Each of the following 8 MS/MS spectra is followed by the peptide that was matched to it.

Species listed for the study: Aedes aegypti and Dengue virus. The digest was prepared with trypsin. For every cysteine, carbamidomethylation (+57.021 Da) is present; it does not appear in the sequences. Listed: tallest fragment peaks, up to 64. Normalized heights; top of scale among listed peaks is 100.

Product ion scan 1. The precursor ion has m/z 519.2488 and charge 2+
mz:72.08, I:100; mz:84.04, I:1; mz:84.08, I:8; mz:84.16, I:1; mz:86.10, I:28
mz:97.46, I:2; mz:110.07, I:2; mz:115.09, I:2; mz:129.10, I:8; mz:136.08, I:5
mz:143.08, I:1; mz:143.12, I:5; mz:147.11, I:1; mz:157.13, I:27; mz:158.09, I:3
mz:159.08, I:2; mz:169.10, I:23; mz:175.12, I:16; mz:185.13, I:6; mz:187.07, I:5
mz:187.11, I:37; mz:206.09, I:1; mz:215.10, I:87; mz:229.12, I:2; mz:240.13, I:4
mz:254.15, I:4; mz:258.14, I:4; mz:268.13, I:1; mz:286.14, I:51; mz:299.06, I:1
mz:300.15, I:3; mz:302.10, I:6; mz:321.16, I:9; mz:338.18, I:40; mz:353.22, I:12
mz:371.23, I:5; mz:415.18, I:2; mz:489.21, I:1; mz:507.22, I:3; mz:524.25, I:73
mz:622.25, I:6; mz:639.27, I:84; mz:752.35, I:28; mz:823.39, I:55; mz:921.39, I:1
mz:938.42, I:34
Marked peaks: y1 +R = 175.12, y2 +Y = 338.18, y4 +GE = 524.25, y5 +D = 639.27, y6 +I = 752.35, y7 +A = 823.39, y8 +D = 938.42, b2 +VD = 215.10, b3 +A = 286.14, y1-NH3 = 158.09, y2-NH3 = 321.16, y4-NH3 = 507.22, y5-NH3 = 622.25, y8-NH3 = 921.39, b3-H2O = 268.13, a2 = 187.11, a3 = 258.14, internal AI-CO = 157.13, internal DA-CO = 159.08, internal AI = 185.13, internal DA = 187.07, internal ID = 229.12, internal DAI = 300.15, internal DGE = 302.10, imm. V = 72.08, imm. E-H2O = 84.04, imm. L/I = 86.10, imm. Y = 136.08
Leading candidate: VDAIDGEYR - 0.99
Modified residues: none
Bond coverage: 7 of 8
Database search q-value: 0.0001

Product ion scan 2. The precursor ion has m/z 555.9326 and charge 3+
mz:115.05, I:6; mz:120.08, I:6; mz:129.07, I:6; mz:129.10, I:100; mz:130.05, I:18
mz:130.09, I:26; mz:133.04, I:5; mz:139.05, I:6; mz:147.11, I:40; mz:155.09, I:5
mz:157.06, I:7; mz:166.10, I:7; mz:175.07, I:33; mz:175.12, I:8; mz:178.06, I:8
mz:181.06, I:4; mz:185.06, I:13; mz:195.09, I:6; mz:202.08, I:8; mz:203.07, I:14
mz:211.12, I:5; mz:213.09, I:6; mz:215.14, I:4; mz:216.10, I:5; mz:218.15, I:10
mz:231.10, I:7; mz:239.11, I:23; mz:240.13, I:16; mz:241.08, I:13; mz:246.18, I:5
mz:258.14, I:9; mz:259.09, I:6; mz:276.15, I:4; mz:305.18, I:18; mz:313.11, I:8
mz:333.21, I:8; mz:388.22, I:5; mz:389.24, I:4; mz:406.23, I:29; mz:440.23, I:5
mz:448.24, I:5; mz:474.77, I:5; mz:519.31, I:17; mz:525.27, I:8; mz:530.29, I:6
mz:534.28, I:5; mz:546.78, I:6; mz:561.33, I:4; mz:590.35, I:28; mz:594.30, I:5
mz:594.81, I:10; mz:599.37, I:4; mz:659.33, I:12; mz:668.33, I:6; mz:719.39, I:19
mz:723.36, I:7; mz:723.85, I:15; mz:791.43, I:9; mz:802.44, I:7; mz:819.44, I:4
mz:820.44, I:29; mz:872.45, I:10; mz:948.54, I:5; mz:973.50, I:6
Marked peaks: y1 +K = 147.11, y2 +A = 218.15, y3 +S = 305.18, y4 +T = 406.23, y5 +L = 519.31, y6 +A = 590.35, y7 +E = 719.39, y8 +T = 820.44, y9 +K = 948.54, y9^2 = 474.77, y12^2 +EEE = 668.33, b2 +DS = 203.07, y1-H2O = 129.10, y1-NH3 = 130.09, y8-H2O = 802.44, y11-H2O^2 = 594.81, y12-H2O^2 = 659.33, y13-H2O^2 = 723.36, y13-NH3^2 = 723.85, b2-H2O = 185.06, b3-H2O = 313.11, a2 = 175.07, internal TE-H2O = 213.09, internal LT = 215.14, internal SQ = 216.10, internal TE = 231.10, internal EK-H2O = 240.13, internal EE-H2O = 241.08, internal EK = 258.14, internal EE = 259.09
Leading candidate: DSQEEEKTEALTSAK - 0.99
Modified residues: none
Bond coverage: 11 of 14
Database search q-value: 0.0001

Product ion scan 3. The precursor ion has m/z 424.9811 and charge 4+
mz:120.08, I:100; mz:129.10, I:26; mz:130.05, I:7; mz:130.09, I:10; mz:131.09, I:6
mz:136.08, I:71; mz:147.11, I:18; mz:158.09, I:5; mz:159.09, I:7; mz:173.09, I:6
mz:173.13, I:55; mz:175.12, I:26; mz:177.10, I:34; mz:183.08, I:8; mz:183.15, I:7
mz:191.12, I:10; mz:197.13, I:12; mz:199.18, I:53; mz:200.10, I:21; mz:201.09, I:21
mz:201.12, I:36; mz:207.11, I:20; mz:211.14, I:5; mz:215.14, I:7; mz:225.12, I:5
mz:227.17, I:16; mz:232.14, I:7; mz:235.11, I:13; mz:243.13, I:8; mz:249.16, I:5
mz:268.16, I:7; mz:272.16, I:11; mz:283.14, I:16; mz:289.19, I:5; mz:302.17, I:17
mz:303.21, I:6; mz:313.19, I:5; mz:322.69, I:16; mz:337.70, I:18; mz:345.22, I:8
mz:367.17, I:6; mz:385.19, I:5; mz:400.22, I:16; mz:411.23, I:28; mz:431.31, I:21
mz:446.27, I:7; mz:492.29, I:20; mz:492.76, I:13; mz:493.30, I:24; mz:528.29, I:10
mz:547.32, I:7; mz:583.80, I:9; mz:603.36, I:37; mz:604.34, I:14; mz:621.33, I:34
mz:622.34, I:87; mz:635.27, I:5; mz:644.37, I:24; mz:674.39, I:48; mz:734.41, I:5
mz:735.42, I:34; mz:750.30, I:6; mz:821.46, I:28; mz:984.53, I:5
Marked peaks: y1 +R = 175.12, y2 +K = 303.21, y3 +K = 431.31, y5 +GD = 603.36, y6 +A = 674.39, y6^2 = 337.70, y7 +F = 821.46, y7^2 = 411.23, y8 +Y = 984.53, y8^2 = 492.76, y9^2 +A = 528.29, b2 +SL = 201.12, b3 +A = 272.16, b4 +Q = 400.22, y1-NH3 = 158.09, y10-H2O^2 = 583.80, a2 = 173.13, internal EA-CO = 173.09, internal EA-H2O = 183.08, internal AQ = 200.10, internal EA = 201.09, internal AY-CO = 207.11, internal IE-CO = 215.14, internal IE-H2O = 225.12, internal AY = 235.11, internal IE = 243.13, internal LAQ = 313.19, imm. F = 120.08, imm. Y = 136.08
Leading candidate: SLAQIEAYFAGDKKR - 0.99
Modified residues: none
Bond coverage: 11 of 14
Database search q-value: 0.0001

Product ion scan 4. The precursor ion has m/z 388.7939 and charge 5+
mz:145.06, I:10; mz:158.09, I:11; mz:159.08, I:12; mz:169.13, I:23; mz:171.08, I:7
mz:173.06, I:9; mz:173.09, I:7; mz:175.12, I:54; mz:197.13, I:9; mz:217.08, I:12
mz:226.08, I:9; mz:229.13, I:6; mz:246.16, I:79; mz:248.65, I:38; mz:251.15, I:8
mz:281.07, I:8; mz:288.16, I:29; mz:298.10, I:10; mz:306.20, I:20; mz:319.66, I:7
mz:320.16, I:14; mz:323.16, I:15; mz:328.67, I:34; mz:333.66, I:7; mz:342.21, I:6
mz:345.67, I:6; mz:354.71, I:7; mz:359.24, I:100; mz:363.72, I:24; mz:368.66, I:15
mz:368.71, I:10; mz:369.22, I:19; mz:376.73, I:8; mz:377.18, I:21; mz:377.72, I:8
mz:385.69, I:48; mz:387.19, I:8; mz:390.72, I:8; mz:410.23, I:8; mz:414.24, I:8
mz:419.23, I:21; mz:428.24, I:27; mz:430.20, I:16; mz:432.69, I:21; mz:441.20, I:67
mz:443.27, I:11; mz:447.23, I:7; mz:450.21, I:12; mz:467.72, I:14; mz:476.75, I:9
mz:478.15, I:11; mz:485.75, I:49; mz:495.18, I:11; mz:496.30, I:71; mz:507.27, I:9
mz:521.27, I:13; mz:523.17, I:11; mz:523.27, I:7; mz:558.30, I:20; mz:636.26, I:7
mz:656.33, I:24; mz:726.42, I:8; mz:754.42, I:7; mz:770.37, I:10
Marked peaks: y1 +R = 175.12, y2 +A = 246.16, y3 +L = 359.24, y4 +H = 496.30, y4^2 = 248.65, y5 +C = 656.33, y5^2 = 328.67, y6 +N = 770.37, y6^2 = 385.69, y7^2 +E = 450.21, b2 +DG = 173.06, b4 +TR = 430.20, b5 +K = 558.30, b7 +PV = 754.42, b8^2 +T = 428.24, b9^2 +D = 485.75, b10^2 +A = 521.27, y1-NH3 = 158.09, y2-NH3 = 229.13, y3-NH3 = 342.21, y5-NH3^2 = 320.16, y6-NH3^2 = 377.18, y7-H2O^2 = 441.20, b7-H2O^2 = 368.71, b8-H2O^2 = 419.23, b9-H2O^2 = 476.75, a2 = 145.06, a7 = 726.42, internal GT = 159.08, internal PV-CO = 169.13, internal PV = 197.13, internal TD = 217.08, internal HL = 251.15, internal CH = 298.10, internal VTDA = 387.19, internal GTRK = 443.27
Leading candidate: DGTRKPVTDAENCHLAR - 0.99
Modified residues: only the fixed ones
Bond coverage: 13 of 16
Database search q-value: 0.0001

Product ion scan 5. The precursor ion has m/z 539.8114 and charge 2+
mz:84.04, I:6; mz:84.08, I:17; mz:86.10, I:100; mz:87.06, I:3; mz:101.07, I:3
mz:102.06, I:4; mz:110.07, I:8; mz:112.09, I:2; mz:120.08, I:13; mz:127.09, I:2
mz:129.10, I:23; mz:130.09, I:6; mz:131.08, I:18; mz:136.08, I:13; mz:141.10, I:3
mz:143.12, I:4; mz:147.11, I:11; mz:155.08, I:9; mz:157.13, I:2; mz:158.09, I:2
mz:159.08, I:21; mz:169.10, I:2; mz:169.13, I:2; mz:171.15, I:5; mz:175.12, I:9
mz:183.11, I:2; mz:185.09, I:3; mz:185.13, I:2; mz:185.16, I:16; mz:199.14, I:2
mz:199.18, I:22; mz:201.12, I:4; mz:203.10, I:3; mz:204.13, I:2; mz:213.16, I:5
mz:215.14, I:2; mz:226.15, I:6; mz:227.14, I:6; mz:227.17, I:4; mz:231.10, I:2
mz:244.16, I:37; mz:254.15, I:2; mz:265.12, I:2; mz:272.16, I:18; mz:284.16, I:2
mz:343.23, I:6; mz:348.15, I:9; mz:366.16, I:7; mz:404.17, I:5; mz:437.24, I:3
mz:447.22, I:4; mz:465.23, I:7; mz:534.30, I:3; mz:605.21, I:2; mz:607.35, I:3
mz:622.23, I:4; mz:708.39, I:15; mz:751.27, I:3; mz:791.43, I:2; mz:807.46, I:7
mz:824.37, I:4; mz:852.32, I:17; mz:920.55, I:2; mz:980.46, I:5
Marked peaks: y1 +K = 147.11, y2 +P = 244.16, y3 +V = 343.23, y5 +TY = 607.35, y6 +T = 708.39, y7 +V = 807.46, y8 +L = 920.55, b2 +SA = 159.08, b3 +L = 272.16, y1-H2O = 129.10, y1-NH3 = 130.09, y2-H2O = 226.15, y2-NH3 = 227.14, b3-H2O = 254.15, a2 = 131.08, internal AL-CO = 157.13, internal VT-H2O = 183.11, internal TT-H2O = 185.09, internal AL = 185.13, internal LV-CO = 185.16, internal VT = 201.12, internal TT = 203.10, internal LV = 213.16, internal TY = 265.12, internal TTY-H2O = 348.15, internal TTY = 366.16, internal VTTY = 465.23, imm. K-NH3 = 84.08, imm. L/I = 86.10, imm. Y = 136.08
Leading candidate: SALVTTYVPK - 0.99
Modified residues: none
Bond coverage: 7 of 9
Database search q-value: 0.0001

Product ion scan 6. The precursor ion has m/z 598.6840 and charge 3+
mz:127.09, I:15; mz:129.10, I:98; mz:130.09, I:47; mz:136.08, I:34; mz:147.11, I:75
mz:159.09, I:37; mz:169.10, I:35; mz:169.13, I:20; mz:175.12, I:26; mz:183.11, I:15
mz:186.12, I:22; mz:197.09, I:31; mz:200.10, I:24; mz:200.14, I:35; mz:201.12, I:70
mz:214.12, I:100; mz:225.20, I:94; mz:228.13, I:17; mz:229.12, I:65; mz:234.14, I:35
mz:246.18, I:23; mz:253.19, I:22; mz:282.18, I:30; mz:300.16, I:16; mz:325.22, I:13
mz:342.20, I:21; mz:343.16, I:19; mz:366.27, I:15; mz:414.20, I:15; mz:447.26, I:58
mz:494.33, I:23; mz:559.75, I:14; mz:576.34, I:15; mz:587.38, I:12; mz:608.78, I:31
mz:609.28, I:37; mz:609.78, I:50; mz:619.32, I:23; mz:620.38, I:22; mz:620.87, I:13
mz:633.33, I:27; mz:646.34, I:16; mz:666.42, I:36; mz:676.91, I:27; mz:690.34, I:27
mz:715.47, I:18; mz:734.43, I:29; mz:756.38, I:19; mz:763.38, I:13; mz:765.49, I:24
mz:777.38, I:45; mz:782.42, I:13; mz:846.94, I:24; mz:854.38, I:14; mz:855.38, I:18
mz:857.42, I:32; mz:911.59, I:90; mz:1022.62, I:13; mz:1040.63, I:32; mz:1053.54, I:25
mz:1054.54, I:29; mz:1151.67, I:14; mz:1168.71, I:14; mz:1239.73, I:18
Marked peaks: y1 +K = 147.11, y2 +V = 246.18, y5 +LEV = 587.38, y6 +K = 715.47, y8 +PV = 911.59, y9 +E = 1040.63, y11 +AQ = 1239.73, y12^2 +L = 676.91, y13^2 +D = 734.43, b2 +VN = 214.12, y1-H2O = 129.10, y1-NH3 = 130.09, y9-H2O = 1022.62, y10-NH3 = 1151.67, y10-NH3^2 = 576.34, b2-NH3 = 197.09, a2 = 186.12, internal DLA = 300.16, internal PVK = 325.22, internal IDL = 342.20, internal NID = 343.16, internal PVKLEV = 666.42
Leading candidate: VNIDLAQEPVKLEVVK - 0.99
Modified residues: none
Bond coverage: 10 of 15
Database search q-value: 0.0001

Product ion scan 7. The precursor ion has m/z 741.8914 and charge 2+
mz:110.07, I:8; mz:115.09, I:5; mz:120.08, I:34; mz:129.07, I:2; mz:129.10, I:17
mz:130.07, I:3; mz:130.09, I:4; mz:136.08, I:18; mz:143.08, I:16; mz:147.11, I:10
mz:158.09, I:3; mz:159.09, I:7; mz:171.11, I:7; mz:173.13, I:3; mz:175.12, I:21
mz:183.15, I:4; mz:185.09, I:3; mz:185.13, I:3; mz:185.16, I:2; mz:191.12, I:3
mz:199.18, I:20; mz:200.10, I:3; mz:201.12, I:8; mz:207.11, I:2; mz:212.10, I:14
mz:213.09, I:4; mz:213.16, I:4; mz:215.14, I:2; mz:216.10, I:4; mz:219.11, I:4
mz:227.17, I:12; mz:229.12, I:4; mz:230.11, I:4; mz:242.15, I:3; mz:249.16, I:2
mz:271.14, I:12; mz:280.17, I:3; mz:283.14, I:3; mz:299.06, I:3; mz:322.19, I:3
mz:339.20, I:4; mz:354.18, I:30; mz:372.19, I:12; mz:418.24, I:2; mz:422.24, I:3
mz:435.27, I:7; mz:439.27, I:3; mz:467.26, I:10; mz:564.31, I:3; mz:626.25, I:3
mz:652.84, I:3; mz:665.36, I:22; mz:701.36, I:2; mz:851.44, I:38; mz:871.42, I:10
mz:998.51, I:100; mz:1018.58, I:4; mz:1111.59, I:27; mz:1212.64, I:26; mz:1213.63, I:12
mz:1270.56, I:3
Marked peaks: y1 +R = 175.12, y2 +F = 322.19, y3 +L = 435.27, y4 +E = 564.31, y5 +T = 665.36, y6 +W = 851.44, y7 +F = 998.51, y8 +I = 1111.59, y9 +T = 1212.64, b2 +AA = 143.08, b3 +Q = 271.14, b4 +T = 372.19, y1-NH3 = 158.09, y3-NH3 = 418.24, b4-H2O = 354.18, b5-H2O = 467.26, a2 = 115.09, internal AQ = 200.10, internal QT-H2O = 212.10, internal TI = 215.14, internal QT = 230.11, imm. F = 120.08, imm. W = 159.09
Leading candidate: AAQTIFWTELFR - 0.99
Modified residues: none
Bond coverage: 10 of 11
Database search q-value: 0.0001

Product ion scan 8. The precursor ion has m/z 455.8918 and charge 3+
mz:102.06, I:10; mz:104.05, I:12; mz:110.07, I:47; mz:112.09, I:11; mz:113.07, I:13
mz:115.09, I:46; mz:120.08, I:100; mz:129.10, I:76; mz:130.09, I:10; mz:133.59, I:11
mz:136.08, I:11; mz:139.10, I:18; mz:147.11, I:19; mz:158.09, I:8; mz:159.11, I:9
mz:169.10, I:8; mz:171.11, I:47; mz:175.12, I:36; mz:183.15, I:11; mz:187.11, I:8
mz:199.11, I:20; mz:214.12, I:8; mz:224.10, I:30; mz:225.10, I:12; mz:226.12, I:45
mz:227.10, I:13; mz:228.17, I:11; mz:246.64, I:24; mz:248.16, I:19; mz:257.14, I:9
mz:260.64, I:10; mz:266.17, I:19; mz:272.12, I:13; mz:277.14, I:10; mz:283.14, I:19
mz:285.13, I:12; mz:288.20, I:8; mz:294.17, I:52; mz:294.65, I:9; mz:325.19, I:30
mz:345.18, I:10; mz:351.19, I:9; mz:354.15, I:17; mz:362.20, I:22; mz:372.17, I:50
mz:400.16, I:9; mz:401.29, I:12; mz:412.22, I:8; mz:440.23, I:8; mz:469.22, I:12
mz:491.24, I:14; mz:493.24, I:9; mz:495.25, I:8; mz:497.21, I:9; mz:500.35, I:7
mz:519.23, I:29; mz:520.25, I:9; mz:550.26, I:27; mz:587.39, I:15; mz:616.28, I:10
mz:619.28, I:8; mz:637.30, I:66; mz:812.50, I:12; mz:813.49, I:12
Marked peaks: y1 +K = 147.11, y2 +T = 248.16, y3 +N = 362.20, y4 +M = 493.24, y5 +G = 550.26, y6 +S = 637.30, b3 +FSH = 372.17, b4 +F = 519.23, b5 +P = 616.28, y1-H2O = 129.10, y1-NH3 = 130.09, y3-NH3 = 345.18, y6-H2O = 619.28, b3-H2O = 354.15, internal SHFP = 469.22, imm. M = 104.05, imm. H = 110.07, imm. F = 120.08
Leading candidate: FSHFPLSGMNTK - 0.99
Modified residues: none
Bond coverage: 9 of 11
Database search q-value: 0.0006